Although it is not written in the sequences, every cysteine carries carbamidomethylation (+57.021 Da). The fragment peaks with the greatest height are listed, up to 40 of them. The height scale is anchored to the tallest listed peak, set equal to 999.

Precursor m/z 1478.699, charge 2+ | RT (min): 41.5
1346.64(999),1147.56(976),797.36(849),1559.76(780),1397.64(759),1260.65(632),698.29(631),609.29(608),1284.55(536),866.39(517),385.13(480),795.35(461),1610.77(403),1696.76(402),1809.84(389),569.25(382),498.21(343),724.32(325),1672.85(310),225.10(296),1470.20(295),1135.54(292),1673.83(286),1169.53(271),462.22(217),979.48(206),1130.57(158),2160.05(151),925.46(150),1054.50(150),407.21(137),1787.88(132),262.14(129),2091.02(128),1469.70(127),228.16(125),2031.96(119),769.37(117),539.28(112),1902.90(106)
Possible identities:
* SHCIAEVKEDDLPSDLPALAADFAEDK: 0.99
Formula: C127H198N32O47S | Theoretical neutral mass: 2955.3808 Da | Intensity explained: 83% | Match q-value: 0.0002 | Protein match: Albumin (ALB, P35747) | Protein's organism: Equus caballus | Neutral mass: 2955.383 Da
Explained peaks: 1147.56 y11+, 797.36 b7+, 1559.76 y15+, 1397.64 b12+, 1260.65 y12+, 698.29 b6+, 609.29 y5+, 1284.55 b11+, 866.39 y8+, 385.13 b3+, 795.35 y7+, 1696.76 b15+, 1809.84 b16+, 569.25 b5+, 498.21 b4+, 724.32 y6+, 1672.85 y16+, 225.10 b2+, 1470.20 precursor-NH3++, 1169.53 b10+, 462.22 y4+, 979.48 y9+, 2160.05 y20+, 925.46 b8+, 1054.50 b9+, 1787.88 y17+, 262.14 y2+, 2091.02 b19+, 1469.70 precursor-H2O++, 2031.96 y19+, 769.37 a7+, 539.28 PALAAD internal, 1902.90 y18+

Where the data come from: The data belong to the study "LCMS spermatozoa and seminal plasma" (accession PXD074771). The origin of the sample is Equus caballus. Paired proteomic comparison of seminal plasma and spermatozoa fractions obtained from the same ejaculates of adult stallions. The aim is to compare abundance-based functional specialization between the two semen compartments. Sample conditions: material: seminal plasma. Proteolytic enzyme: trypsin. Which instrument and fragmentation? Q Exactive HF and HCD.